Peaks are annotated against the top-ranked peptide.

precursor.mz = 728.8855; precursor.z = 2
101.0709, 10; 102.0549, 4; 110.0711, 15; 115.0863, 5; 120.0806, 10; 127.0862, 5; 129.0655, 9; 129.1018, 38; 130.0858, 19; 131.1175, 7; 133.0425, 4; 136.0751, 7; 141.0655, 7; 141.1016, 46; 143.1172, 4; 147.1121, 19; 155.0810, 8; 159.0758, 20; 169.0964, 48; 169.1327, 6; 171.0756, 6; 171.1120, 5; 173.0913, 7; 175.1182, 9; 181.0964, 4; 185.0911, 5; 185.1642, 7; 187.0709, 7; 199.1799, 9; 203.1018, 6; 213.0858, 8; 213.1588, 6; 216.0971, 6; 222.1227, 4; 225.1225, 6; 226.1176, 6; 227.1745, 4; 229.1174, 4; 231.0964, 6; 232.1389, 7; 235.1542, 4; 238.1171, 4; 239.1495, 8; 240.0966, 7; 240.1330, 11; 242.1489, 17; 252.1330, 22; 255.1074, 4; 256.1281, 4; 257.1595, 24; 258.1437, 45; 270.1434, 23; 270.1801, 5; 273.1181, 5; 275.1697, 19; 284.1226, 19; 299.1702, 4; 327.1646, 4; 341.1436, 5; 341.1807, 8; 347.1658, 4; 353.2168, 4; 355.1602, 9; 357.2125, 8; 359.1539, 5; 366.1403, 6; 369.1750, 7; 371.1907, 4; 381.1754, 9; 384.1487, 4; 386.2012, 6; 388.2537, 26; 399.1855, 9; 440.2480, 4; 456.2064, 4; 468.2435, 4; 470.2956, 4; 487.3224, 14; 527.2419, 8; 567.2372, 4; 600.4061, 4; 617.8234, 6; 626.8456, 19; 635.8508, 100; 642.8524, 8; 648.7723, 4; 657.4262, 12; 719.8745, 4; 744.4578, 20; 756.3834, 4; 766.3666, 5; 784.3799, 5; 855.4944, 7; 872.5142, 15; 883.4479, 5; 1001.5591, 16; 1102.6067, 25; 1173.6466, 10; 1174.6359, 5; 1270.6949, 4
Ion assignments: 147.1121 -> y1, 275.1697 -> y2, 388.2537 -> y3, 487.3224 -> y4, 600.4061 -> y5, 657.4262 -> y6, 744.4578 -> y7, 872.5142 -> y8, 1001.5591 -> y9, 1102.6067 -> y10, 1173.6466 -> y11, 1270.6949 -> y12, 635.8508 -> y12²⁺, 187.0709 -> b2, 284.1226 -> b3, 355.1602 -> b4, 456.2064 -> b5, 129.1018 -> y1-H2O, 130.0858 -> y1-NH3, 257.1595 -> y2-H2O, 258.1437 -> y2-NH3, 470.2956 -> y4-NH3, 855.4944 -> y8-NH3, 626.8456 -> y12-H2O²⁺, 567.2372 -> b6-H2O, 159.0758 -> a2, 256.1281 -> a3, 327.1646 -> a4, 719.8745 -> prec-H2O²⁺, 141.1016 -> int. AP-CO, 143.1172 -> int. GL-CO, 155.0810 -> int. AT-H2O, 169.0964 -> int. AP, 171.1120 -> int. GL, 173.0913 -> int. AT, 185.1642 -> int. LV-CO, 203.1018 -> int. TE-CO, 213.0858 -> int. TE-H2O, 213.1588 -> int. LV, 216.0971 -> int. QS, 231.0964 -> int. TE, 240.1330 -> int. APA, 242.1489 -> int. IQ, 252.1330 -> int. PAT-H2O, 255.1074 -> int. QSG-H2O, 270.1434 -> int. PAT, 270.1801 -> int. GLV, 273.1181 -> int. QSG, 341.1436 -> int. TEQ-H2O, 341.1807 -> int. APAT, 357.2125 -> int. SGLV, 359.1539 -> int. TEQ, 386.2012 -> int. QSGL, 399.1855 -> int. PATE, 527.2419 -> int. PATEQ, 101.0709 -> imm. Q, 102.0549 -> imm. E
Candidates:
#1 DAPATEQSGLVIQK (very strong, 99%)
Modifications: none
Precursor mass error: -0.3 ppm
Matched intensity: 76%
Cleavages seen: 12 of 13
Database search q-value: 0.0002
Observed mass: 1455.756 Da

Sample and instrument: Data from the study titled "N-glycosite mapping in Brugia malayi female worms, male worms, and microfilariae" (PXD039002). Organism(s): Brugia malayi. Experimental condition: material: microfilariae; time: microfilariae; treatment: PNGase F deglycosylation in 18O water; extract: total tryptic peptides (no enrichment). The peptides result from digestion with trypsin. Fragmentation was carried out by HCD, with Q Exactive as the instrument.